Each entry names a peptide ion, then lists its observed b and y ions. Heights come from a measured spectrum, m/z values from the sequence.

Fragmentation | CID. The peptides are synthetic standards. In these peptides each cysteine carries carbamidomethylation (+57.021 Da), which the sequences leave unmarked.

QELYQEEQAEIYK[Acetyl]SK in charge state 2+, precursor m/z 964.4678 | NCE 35
371.193,140 b(3)+
404.250,340 y(3)+
534.256,120 b(4)+
567.314,999 y(4)+
569.293,40 y(9)++
633.814,10 y(10)++
662.314,90 b(5)+
680.398,599 y(5)+
697.844,150 y(11)++
779.375,190 y(12)++
791.357,160 b(6)+
809.440,549 y(6)+
835.917,150 y(13)++
880.477,579 y(7)+
891.415,30 b(14)++
900.439,80 y(14)++
920.400,130 b(7)+
1008.536,460 y(8)+
1048.458,130 b(8)+
1119.495,160 b(9)+
1137.579,669 y(9)+
1248.538,220 b(10)+
1266.621,749 y(10)+
1361.622,330 b(11)+
1394.680,509 y(11)+
1524.685,150 b(12)+
1557.743,230 y(12)+
1670.827,130 y(13)+
1694.791,120 b(13)+
1781.823,30 b(14)+

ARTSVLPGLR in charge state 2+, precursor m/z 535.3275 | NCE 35
175.119,260 y(1)+
228.146,190 b(2)+
288.203,40 y(2)+
327.719,20 y(6)++
329.193,40 b(3)+
345.224,40 y(3)+
363.219,40 b(7)++
371.235,10 y(7)++
391.730,40 b(8)++
416.225,30 b(4)+
421.758,10 y(8)++
442.277,659 y(4)+
448.272,30 b(9)++
499.809,60 y(9)++
515.294,190 b(5)+
555.361,380 y(5)+
628.378,999 b(6)+
654.430,220 y(6)+
725.430,60 b(7)+
741.462,390 y(7)+
782.452,210 b(8)+
842.509,919 y(8)+
895.536,490 b(9)+

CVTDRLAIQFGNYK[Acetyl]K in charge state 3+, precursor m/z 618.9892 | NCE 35
260.106,50 b(2)+
317.218,30 y(2)+
361.154,20 b(3)+
373.187,20 b(6)++
399.711,110 y(6)++
408.705,120 b(7)++
463.740,90 y(7)++
465.247,110 b(8)++
480.282,40 y(3)+
520.282,210 y(8)++
529.277,360 b(9)++
555.801,50 y(9)++
594.325,130 y(4)+
602.811,260 b(10)++
612.343,30 y(10)++
631.322,30 b(11)++
632.282,10 b(5)+
651.346,370 y(5)+
688.343,30 b(12)++
690.393,10 y(11)++
745.366,40 b(6)+
747.907,40 y(12)++
769.875,90 b(13)++
798.414,999 y(6)+
816.403,170 b(7)+
847.965,20 y(14)++
854.927,180 b(14)++
926.473,160 y(7)+
929.487,140 b(8)+
1039.557,60 y(8)+
1057.546,60 b(9)+

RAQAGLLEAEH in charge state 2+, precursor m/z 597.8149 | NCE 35
285.119,40 y(2)+
356.156,110 y(3)+
420.217,30 y(8)++
427.241,20 b(4)+
455.759,30 b(9)++
484.263,50 b(5)+
485.199,70 y(4)+
520.280,30 b(10)++
710.431,130 b(7)+
711.367,60 y(6)+
768.389,70 y(7)+
839.426,280 y(8)+
910.510,230 b(9)+
1038.521,30 y(10)+
1039.553,999 b(10)+

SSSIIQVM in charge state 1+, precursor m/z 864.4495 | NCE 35
375.187,30 b(4)+
377.185,70 y(3)+
488.271,100 b(5)+
490.269,50 y(4)+
616.330,180 b(6)+
690.385,20 y(6)+
715.398,999 b(7)+

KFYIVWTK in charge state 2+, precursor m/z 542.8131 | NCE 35
248.160,50 y(2)+
276.171,70 b(2)+
434.240,130 y(3)+
439.234,30 b(3)+
533.308,190 y(4)+
552.318,30 b(4)+
646.392,130 y(5)+
651.386,70 b(5)+
809.456,609 y(6)+
837.466,70 b(6)+
938.513,80 b(7)+
956.524,999 y(7)+

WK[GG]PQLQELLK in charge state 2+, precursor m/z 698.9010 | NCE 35
384.214,30 b(5)++
429.224,220 b(2)+
502.324,10 y(4)+
605.861,40 y(9)++
630.382,10 y(5)+
743.466,10 y(6)+
968.578,999 y(8)+
1137.605,10 b(8)+
1250.689,10 b(9)+

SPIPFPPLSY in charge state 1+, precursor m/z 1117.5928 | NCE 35
395.229,30 b(4)+
479.250,30 y(4)+
542.297,20 b(5)+
576.303,999 y(5)+
639.350,60 b(6)+
723.371,20 y(6)+
820.424,529 y(7)+
849.487,60 b(8)+
933.508,110 y(8)+
936.519,100 b(9)+

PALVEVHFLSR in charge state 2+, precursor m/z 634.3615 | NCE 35
262.151,60 y(2)+
282.181,300 b(3)+
375.235,100 y(3)+
379.719,20 y(6)++
381.250,160 b(4)+
444.240,50 y(7)++
493.775,80 y(8)++
503.790,20 b(9)++
510.292,220 b(5)+
522.303,320 y(4)+
550.317,529 y(9)++
585.835,180 y(10)++
609.361,230 b(6)+
659.362,679 y(5)+
746.420,200 b(7)+
758.431,490 y(6)+
887.473,999 y(7)+
893.488,100 b(8)+
986.542,490 y(8)+
1006.572,100 b(9)+
1093.604,50 b(10)+
1099.626,170 y(9)+
1170.663,20 y(10)+

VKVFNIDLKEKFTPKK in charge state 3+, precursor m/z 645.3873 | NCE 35
228.171,40 b(2)+
327.239,30 b(3)+
372.261,20 y(3)+
473.308,10 y(4)+
474.307,20 b(4)+
559.850,150 y(9)++
588.350,20 b(5)+
617.364,80 y(10)++
620.377,30 y(5)+
657.893,10 b(11)++
673.906,120 y(11)++
701.434,20 b(6)+
730.927,80 y(12)++
748.472,20 y(6)+
781.951,60 b(13)++
804.461,330 y(13)++
816.461,100 b(7)+
830.477,10 b(14)++
853.996,999 y(14)++
877.514,40 y(7)+
894.525,310 b(15)++
918.043,20 y(15)++
929.545,10 b(8)+